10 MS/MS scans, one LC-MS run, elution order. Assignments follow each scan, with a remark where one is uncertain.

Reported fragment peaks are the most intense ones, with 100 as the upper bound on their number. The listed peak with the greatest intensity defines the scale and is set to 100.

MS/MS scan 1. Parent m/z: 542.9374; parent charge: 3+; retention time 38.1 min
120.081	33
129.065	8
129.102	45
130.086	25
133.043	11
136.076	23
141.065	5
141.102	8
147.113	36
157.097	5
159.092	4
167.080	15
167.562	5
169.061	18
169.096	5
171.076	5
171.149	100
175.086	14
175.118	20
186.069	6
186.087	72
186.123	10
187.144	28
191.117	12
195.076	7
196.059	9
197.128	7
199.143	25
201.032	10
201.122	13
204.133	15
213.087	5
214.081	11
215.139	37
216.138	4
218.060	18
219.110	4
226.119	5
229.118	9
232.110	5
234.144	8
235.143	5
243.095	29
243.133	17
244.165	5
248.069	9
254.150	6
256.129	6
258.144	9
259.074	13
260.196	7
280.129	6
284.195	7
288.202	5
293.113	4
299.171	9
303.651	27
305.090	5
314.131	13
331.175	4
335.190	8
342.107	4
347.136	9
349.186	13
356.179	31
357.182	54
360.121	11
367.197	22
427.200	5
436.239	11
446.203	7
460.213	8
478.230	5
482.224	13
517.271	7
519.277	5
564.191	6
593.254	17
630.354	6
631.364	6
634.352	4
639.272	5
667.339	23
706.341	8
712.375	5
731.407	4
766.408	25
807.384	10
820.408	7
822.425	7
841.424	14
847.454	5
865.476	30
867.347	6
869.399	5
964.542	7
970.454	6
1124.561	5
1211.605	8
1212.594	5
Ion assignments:
  147.113 y1
  204.133 y2
  367.197 y3
  482.224 y4
  667.339 y5
  766.408 y6
  865.476 y7
  964.542 y8
  1211.605 y10
  199.143 b2
  129.102 y1-H2O
  130.086 y1-NH3
  186.123 y2-H2O
  349.186 y3-H2O
  171.149 a2
  305.090 internal GC[Carbamidomethyl]S
  347.136 internal SC[Carbamidomethyl]V
  446.203 internal SC[Carbamidomethyl]VV
  133.043 Imm-C(cam)
  136.076 Imm-Y
Likeliest peptide: VVGC[Carbamidomethyl]SC[Carbamidomethyl]VVVK[Carbamidomethyl]DYGK
Confidence: leaning, 75%

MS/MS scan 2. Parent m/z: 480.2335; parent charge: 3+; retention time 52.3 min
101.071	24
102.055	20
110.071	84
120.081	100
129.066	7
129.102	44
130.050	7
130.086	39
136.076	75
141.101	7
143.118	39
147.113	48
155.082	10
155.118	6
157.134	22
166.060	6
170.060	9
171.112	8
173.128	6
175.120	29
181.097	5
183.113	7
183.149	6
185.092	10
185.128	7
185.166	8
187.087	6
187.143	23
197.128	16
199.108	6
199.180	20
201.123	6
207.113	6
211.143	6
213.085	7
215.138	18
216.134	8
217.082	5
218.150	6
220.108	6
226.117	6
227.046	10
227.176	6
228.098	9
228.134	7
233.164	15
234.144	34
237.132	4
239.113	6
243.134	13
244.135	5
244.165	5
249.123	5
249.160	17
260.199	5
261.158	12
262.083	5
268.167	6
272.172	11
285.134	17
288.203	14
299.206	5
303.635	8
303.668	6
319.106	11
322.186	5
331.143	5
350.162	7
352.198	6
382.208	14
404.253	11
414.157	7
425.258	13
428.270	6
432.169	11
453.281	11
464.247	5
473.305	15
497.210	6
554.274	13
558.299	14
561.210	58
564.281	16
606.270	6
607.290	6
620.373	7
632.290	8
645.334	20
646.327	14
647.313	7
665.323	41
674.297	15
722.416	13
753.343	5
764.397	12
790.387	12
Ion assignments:
  147.113 y1
  234.144 y2
  404.253 y4
  564.281 y5
  665.323 y6
  764.397 y7
  285.134 b2
  432.169 b3
  561.210 b4
  674.297 b5
  129.102 y1-H2O
  130.086 y1-NH3
  216.134 y2-H2O
  647.313 y6-H2O
  414.157 b3-H2O
  497.210 b4-CH4SO
  319.106 internal TC[Carbamidomethyl]G
  331.143 internal C[Carbamidomethyl]GL
  102.055 Imm-E
  110.071 Imm-H
  120.081 Imm-F
Likeliest peptide: HFM[Oxidation]ELVTC[Carbamidomethyl]GLSK at M+1
Confidence: confident, 99%
Bonds covered: 9 of 11
Order not fixed by the main ion series: H1-F2, G9-L10

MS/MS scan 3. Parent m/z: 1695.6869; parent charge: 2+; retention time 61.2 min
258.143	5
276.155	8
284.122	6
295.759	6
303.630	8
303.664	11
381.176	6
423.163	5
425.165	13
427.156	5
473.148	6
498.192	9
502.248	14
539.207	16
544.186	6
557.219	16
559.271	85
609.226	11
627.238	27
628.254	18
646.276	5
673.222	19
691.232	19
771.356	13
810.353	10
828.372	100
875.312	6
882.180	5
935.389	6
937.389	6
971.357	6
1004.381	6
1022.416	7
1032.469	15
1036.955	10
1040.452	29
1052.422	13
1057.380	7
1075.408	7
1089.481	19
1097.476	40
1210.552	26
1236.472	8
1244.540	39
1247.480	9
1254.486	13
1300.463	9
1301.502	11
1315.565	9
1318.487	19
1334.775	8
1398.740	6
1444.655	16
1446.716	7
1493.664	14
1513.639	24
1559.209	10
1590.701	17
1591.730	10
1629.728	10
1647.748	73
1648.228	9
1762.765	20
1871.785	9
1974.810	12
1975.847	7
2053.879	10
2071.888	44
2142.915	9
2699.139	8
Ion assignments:
  276.155 y2
  502.248 y4
  559.271 y5
  771.356 y7
  828.372 y8
  1040.452 y10
  1097.476 y11
  1210.552 y12
  1493.664 y15
  1590.701 y16
  1647.748 y17
  1762.765 y18
  2071.888 y21
  2142.915 y22
  2699.139 y28
  691.232 b8
  875.312 b10
  1004.381 b11
  1075.408 b12
  1318.487 b15
  258.143 y2-H2O
  810.353 y8-H2O
  1629.728 y17-H2O
  2053.879 y21-H2O
  427.156 b6-CH4SO
  473.148 b6-H2O
  498.192 b7-CH4SO
  544.186 b7-H2O
  627.238 b8-CH4SO
  673.222 b8-H2O
  1057.380 b12-H2O
  1254.486 b15-CH4SO
  1300.463 b15-H2O
  284.122 internal DAP
  381.176 internal DAPP
  425.165 internal PPDD
  539.207 internal PDGPDG
  557.219 internal PSEAGD
Likeliest peptide: GGGGDM[Oxidation]AEPSEAGDAPPDDGPPGELGPDGPDGPEEK at M+1
Confidence: confident, 99%
Bonds covered: 18 of 35
Order not fixed by the main ion series: G1-E8, P9-S10, G13-D14, P16-D18, P22-E24, P27-D28, P30-D31, P33-E34, E35-K36

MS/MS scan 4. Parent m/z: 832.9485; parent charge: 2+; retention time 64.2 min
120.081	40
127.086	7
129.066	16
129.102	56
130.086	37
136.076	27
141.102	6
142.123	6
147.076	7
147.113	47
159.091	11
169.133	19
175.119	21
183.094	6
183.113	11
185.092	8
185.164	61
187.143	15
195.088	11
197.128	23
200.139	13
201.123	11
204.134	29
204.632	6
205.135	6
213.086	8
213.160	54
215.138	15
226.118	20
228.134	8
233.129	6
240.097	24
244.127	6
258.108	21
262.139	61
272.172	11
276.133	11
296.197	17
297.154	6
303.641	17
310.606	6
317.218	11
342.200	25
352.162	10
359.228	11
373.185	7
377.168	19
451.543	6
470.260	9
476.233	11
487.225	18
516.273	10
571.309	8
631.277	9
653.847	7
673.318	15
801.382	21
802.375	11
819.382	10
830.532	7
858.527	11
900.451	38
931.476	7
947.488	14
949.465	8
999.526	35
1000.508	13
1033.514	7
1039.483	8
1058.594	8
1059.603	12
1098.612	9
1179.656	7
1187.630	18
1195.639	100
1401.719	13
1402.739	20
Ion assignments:
  175.119 y1
  487.225 y5
  673.318 y7
  801.382 y8
  900.451 y9
  999.526 y10
  1195.639 y12
  213.160 b2
  342.200 b3
  470.260 b4
  185.164 a2
  226.118 internal SVG-H2O
  244.127 internal SVG
  296.197 internal PVV
Likeliest peptide: VLEQPVVVQSVGTD[Dehydrated]GR
Confidence: leaning, 70%
Other contenders: VLEQPVVVQSVGT[Dehydrated]DGR (doubtful, 20%)

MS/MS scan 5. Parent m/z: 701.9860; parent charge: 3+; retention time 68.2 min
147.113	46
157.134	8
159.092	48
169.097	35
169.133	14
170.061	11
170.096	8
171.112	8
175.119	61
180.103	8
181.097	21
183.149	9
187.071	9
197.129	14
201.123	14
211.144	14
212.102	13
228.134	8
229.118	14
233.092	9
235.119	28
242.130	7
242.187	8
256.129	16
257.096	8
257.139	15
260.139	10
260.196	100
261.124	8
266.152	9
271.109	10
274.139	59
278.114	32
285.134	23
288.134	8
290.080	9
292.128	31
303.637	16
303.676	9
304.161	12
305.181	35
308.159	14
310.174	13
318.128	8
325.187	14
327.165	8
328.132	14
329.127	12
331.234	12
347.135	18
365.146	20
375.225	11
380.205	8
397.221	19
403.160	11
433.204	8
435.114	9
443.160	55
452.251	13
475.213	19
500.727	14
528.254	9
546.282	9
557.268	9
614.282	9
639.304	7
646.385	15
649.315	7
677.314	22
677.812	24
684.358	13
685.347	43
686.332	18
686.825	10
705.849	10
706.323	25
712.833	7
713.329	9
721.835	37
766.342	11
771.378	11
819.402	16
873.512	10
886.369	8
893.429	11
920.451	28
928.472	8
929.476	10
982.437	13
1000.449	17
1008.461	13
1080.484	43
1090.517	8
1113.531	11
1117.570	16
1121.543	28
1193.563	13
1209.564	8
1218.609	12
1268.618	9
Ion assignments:
  274.139 y3
  235.119 b2
  1000.449 b8
  500.727 b8++
  1113.531 b9
  557.268 b9++
  721.835 b13++
  256.129 y3-H2O
  639.304 b5-H2O
  982.437 b8-H2O
  1209.564 b10-H2O
  677.314 b12-H2O++
  712.833 b13-H2O++
  713.329 b13-NH3++
  677.812 b12-H2O++ isotope
Likeliest peptide: HPH[Carbamidomethyl]DIIDDINSGAVEC[Carbamidomethyl]PAS
Confidence: doubtful, 30%

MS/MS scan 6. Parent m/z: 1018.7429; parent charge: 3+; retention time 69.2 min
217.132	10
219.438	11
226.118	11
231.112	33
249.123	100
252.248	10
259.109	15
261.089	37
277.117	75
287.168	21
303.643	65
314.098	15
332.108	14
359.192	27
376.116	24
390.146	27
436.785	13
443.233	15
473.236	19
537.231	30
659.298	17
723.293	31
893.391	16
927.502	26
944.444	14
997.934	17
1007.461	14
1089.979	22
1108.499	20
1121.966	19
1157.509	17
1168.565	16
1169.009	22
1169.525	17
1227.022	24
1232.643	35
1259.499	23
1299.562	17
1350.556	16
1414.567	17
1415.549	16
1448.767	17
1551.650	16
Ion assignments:
  537.231 y5
  723.293 y7
  893.391 y9
  1007.461 y11
  1299.562 y13
  1414.567 y14
  1551.650 y15
  1121.966 y22++
  277.117 b2
  287.168 y3-CH4SO
  473.236 y5-CH4SO
  659.298 y7-CH4SO
  259.109 b2-H2O
  390.146 b3-H2O
  249.123 a2
  314.098 internal EDS-H2O
  332.108 internal EDS
  376.116 internal MED
Likeliest peptide: EFMEDSAGEGATEFHDYEGGGIGEGEGM[Oxidation]K at M+2
Confidence: fairly confident, 90%
Bonds covered: 9 of 28
Order not fixed by the main ion series: E1-F2, M3-A7, G8-F14, Y17-E18, G21-I22, G23-E24, G25-K29

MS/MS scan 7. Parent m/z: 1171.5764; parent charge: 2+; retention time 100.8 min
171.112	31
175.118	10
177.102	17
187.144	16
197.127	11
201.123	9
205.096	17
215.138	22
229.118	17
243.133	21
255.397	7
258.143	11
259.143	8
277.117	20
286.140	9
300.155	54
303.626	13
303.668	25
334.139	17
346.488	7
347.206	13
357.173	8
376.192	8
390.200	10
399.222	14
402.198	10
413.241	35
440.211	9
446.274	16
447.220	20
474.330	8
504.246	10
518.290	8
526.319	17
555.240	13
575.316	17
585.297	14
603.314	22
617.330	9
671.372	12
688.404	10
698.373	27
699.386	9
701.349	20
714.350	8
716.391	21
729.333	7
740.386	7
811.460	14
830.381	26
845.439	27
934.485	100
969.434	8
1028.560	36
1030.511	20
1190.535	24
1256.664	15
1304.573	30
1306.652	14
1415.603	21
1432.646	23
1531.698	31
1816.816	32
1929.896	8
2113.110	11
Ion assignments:
  701.349 y6
  830.381 y7
  1030.511 y9
  1190.535 y10
  1304.573 y11
  1432.646 y12
  1531.698 y13
  1816.816 y16
  1929.896 y17
  171.112 b2
  300.155 b3
  413.241 b4
  526.319 b5
  698.373 b7
  811.460 b8
  258.143 y2-H2O
  1415.603 y12-NH3
  286.140 internal LGD
  399.222 internal LLGD
Likeliest peptide: AVELLGDIVQNC[Carbamidomethyl]SLED[Dehydrated]SQIEK
Confidence: tentative, 60%
Other contenders: AVELLGDIVQNC[Carbamidomethyl]SLEDSQIE[Dehydrated]K (doubtful, 15%); AVELLGDIVQNC[Carbamidomethyl]SLEDS[Dehydrated]QIEK (doubtful, 10%)

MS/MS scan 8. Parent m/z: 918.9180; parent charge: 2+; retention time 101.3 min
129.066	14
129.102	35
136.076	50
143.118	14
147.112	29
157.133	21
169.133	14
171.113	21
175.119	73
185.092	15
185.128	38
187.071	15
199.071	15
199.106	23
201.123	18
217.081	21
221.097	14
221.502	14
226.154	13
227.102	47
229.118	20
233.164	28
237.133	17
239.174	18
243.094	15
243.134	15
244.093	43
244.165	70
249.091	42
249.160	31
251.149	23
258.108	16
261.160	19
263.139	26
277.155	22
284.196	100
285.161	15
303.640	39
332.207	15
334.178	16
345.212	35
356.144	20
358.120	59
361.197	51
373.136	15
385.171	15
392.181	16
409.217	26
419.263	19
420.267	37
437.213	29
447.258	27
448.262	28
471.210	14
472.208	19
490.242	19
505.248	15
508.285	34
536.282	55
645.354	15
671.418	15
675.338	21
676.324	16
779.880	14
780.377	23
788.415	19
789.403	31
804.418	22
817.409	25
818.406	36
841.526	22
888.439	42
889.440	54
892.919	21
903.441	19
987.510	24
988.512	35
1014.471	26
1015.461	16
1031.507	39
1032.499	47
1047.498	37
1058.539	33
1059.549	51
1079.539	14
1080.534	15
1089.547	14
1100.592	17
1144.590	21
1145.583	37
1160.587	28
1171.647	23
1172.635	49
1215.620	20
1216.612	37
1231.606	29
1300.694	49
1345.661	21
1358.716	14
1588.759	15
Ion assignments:
  175.119 y1
  361.197 y2
  490.242 y3
  676.324 y4
  789.403 y5
  1032.499 y7
  1145.583 y8
  1216.612 y9
  1345.661 y10
  1588.759 y12
  249.091 b2
  1014.471 y7-H2O
  1015.461 y7-NH3
  185.092 b2-CH4SO
  221.097 a2
Likeliest peptide: M[Oxidation]TDQEAIQDLWQ[Deamidated]WR
Confidence: fairly confident, 90%
Other contenders: M[Oxidation]TDQEAIQ[Deamidated]DLWQWR (doubtful, 5%)
Bonds covered: 10 of 13
Order not fixed by the main ion series: M1-T2, D3-Q4, Q8-D9

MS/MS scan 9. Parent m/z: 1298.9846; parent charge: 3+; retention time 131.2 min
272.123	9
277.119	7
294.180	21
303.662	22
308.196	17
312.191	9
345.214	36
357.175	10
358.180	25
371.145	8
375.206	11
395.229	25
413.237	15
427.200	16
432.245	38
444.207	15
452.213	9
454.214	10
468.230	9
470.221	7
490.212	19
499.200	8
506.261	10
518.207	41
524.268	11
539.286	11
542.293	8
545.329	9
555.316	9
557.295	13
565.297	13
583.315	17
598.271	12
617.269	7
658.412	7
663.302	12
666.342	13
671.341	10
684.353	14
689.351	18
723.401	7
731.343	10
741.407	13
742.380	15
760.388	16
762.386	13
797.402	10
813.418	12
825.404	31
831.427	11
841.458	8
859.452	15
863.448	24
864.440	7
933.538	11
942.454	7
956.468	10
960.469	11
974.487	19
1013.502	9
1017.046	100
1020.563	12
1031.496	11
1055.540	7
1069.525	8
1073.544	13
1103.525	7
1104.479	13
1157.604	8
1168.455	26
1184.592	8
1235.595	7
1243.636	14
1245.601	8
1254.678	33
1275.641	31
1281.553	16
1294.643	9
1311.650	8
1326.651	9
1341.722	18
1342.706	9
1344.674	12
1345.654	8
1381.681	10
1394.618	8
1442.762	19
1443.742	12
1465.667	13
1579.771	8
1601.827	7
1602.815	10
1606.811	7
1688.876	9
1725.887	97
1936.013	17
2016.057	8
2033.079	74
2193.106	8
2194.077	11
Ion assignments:
  345.214 y3
  432.245 y4
  545.329 y5
  658.412 y6
  933.538 y9
  1020.563 y10
  1254.678 y12
  1341.722 y13
  1442.762 y14
  1725.887 y16
  863.448 y16++
  1936.013 y18
  2033.079 y19
  1017.046 y19++
  2193.106 y20
  1275.641 y23++
  272.123 b3
  470.221 b5
  583.315 b6
  684.353 b7
  831.427 b8
  960.469 b9
  1031.496 b10
  1245.601 b12
  1344.674 b13
  2016.057 y19-NH3
  452.213 b5-H2O
  565.297 b6-H2O
  666.342 b7-H2O
  813.418 b8-H2O
  942.454 b9-H2O
  1013.502 b10-H2O
  1326.651 b13-H2O
  555.316 a6
  277.119 internal FE
  294.180 internal PTL-H2O
  308.196 internal PPL
  312.191 internal PTL
  358.180 internal PM[Oxidation]L
  413.237 internal PTLT
  468.230 internal LC[Carbamidomethyl]PP
  518.207 internal PM[Oxidation]LC[Carbamidomethyl]
  689.351 internal PTLTFE
Likeliest peptide: AAEPTLTFEAVDVPM[Oxidation]LC[Carbamidomethyl]PPLPWTSPHSGAFLLSPTK at M+1
Confidence: confident, 99%
Bonds covered: 22 of 35
Order not fixed by the main ion series: A1-E3, P4-T5, V11-D12, P14-L16, P19-L20, P21-W22, P25-H26, G28-F30, P34-K36

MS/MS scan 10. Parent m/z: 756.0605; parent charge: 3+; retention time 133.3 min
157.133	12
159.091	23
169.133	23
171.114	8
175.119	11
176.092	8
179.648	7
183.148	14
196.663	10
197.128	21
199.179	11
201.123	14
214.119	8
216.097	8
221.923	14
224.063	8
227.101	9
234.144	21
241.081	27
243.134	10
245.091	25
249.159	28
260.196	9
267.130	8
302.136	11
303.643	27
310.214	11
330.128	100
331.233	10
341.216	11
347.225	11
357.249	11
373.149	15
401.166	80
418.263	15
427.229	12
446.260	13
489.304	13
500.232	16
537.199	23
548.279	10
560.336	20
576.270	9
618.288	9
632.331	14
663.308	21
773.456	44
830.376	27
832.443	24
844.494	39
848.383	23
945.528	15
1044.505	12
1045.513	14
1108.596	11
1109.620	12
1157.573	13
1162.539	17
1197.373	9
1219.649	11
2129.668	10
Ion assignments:
  260.196 y2
  331.233 y3
  446.260 y4
  632.331 y5
  832.443 y7
  945.528 y8
  1108.596 y9
  245.091 b2
  537.199 b4
  848.383 b7
  1044.505 b9
  1157.573 b10
  830.376 b7-H2O
  373.149 internal WDA
  489.304 internal VLYL
  159.091 Imm-W
  1045.513 b9 isotope
Likeliest peptide: M[Oxidation]PYEPLTPVLYLSLWDALK at M+1
Confidence: fairly confident, 90%
Bonds covered: 11 of 18
Order not fixed by the main ion series: M1-P2, Y3-E4, P5-T7, P8-V9, S13-L14, L18-K19

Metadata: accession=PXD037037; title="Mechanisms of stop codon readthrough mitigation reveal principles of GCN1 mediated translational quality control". Species in the dataset: Caenorhabditis elegans and Homo sapiens. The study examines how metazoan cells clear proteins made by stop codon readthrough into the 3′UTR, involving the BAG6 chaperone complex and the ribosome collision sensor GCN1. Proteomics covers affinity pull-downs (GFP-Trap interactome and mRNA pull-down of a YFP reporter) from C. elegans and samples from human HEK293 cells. Proteins were digested with trypsin. Fragment spectra were generated by HCD and measured on Q Exactive HF.